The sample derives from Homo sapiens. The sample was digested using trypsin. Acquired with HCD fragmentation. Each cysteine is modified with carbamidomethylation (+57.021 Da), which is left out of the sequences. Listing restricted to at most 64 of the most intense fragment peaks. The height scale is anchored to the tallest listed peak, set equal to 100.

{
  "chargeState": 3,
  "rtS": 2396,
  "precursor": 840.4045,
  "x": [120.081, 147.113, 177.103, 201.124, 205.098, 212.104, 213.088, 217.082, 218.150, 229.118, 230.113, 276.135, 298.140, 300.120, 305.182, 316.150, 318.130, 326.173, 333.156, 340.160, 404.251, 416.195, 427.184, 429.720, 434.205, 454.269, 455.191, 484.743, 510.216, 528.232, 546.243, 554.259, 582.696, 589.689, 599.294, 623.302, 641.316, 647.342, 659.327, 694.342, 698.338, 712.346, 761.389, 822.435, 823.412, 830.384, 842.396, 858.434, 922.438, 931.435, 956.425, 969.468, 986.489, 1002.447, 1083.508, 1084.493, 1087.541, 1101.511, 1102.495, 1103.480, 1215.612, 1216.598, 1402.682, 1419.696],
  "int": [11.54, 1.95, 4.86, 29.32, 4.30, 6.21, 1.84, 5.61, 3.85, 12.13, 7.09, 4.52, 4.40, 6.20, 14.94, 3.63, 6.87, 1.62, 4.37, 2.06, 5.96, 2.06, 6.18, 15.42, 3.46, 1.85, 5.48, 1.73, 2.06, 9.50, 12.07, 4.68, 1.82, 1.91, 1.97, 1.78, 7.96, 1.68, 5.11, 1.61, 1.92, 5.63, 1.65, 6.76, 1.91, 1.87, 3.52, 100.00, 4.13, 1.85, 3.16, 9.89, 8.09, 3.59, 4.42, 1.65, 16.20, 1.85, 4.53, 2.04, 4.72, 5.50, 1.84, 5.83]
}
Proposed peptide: DISETLGNNGVGFQTQPNNEVSAK
Assignment confidence: 0.99
Explained intensity: 86%; Protein match: Spermatogenic leucine zipper protein 1 (SPZ1, Q9BXG8)
Fragment annotation: imm. F at 120.081 | y1 at 147.113 | GF-CO internal at 177.103 | a2 at 201.124 | GF internal at 205.098 | PN internal at 212.104 | SE internal at 217.082 | y2 at 218.150 | b2 at 229.118 | QT internal at 230.113 | FQ internal at 276.135 | b3-H2O at 298.140 | SET-H2O internal at 300.120 | y3 at 305.182 | b3 at 316.150 | SET internal at 318.130 | GFQ internal at 333.156 | QPN internal at 340.160 | y4 at 404.251 | b4-H2O at 427.184 | y8++ at 429.720 | GFQT internal at 434.205 | PNNE internal at 455.191 | y9-H2O++ at 484.743 | b5-H2O at 528.232 | b5 at 546.243 | PNNEV internal at 554.259 | y11-H2O++ at 599.294 | b6-H2O at 641.316 | y6 at 647.342 | b6 at 659.327 | b7-H2O at 698.338 | y7 at 761.389 | b8 at 830.384 | y8 at 858.434 | y18-NH3++ at 922.438 | y9-NH3 at 969.468 | y9 at 986.489 | b11-NH3 at 1083.508 | y10 at 1087.541 | y11 at 1215.612 | y13 at 1419.696